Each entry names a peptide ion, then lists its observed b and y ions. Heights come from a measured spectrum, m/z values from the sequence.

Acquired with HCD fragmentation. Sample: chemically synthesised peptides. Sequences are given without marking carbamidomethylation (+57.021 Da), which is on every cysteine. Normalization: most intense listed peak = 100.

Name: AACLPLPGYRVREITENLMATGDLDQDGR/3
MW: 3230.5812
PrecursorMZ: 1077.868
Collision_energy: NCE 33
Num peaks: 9
175.119 39 y1
232.140 65 y2
475.226 28 y4
703.337 45 y6
875.385 69 y8
976.433 53 y9
1047.470 100 y10
1178.511 80 y11
1291.595 26 y12

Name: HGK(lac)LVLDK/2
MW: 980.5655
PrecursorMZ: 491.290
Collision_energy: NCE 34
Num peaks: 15
147.113 83 y1
195.088 27 b2
254.648 5 b4(2+)
262.140 87 y2
304.182 7 b5(2+)
375.224 27 y3
395.204 58 b3
474.292 11 y4
508.288 83 b4
587.376 10 y5
607.356 100 b5
720.440 19 b6
787.492 11 y6
835.467 29 b7
844.514 50 y7

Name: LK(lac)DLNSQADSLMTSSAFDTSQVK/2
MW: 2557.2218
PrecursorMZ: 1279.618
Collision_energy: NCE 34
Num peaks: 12
246.181 14 y2
314.207 46 b2
429.234 100 b3
562.320 69 y5
677.346 27 y6
824.415 23 y7
982.484 26 y9
1069.516 36 y10
1170.564 38 y11
1301.604 38 y12
1501.720 22 y14
1616.747 20 y15